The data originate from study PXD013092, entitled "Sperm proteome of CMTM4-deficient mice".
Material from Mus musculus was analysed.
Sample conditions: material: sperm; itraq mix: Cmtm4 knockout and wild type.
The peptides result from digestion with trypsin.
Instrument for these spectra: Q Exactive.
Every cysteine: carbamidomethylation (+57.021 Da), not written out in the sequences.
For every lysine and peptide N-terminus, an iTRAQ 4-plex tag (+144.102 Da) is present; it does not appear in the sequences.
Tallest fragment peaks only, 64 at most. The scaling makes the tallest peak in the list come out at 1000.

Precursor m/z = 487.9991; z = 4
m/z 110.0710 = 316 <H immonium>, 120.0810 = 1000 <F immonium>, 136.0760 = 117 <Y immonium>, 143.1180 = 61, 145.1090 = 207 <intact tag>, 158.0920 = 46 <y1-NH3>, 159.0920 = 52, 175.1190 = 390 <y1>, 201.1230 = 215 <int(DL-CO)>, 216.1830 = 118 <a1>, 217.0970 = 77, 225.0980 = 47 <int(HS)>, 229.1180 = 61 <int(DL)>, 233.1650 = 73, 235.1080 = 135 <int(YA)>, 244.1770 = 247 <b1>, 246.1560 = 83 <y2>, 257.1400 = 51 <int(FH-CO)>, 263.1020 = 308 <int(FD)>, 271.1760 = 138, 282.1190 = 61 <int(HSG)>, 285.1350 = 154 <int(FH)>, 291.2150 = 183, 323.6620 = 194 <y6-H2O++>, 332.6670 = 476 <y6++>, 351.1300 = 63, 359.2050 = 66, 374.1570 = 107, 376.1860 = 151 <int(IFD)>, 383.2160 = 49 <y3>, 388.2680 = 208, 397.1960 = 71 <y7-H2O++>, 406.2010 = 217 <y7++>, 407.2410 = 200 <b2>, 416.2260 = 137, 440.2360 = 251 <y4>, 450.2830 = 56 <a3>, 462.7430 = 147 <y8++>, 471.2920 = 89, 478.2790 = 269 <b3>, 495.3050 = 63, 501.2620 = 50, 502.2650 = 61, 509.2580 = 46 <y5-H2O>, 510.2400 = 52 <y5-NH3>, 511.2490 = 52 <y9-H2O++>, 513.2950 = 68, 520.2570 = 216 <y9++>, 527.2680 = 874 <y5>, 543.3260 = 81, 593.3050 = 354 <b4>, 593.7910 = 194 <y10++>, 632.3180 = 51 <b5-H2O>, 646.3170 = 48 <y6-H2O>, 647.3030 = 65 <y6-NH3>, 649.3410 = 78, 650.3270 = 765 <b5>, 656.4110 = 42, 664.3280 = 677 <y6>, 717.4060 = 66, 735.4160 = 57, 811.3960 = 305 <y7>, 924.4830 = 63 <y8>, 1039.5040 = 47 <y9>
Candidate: VYADGIFDLFHSGHAR
Reliability: 99%
Other possibilities: none
PTMs: only the fixed ones | Explained intensity: 84% | Cleavages seen: 15 of 15 | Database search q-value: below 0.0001 | Neutral mass: 1947.967 Da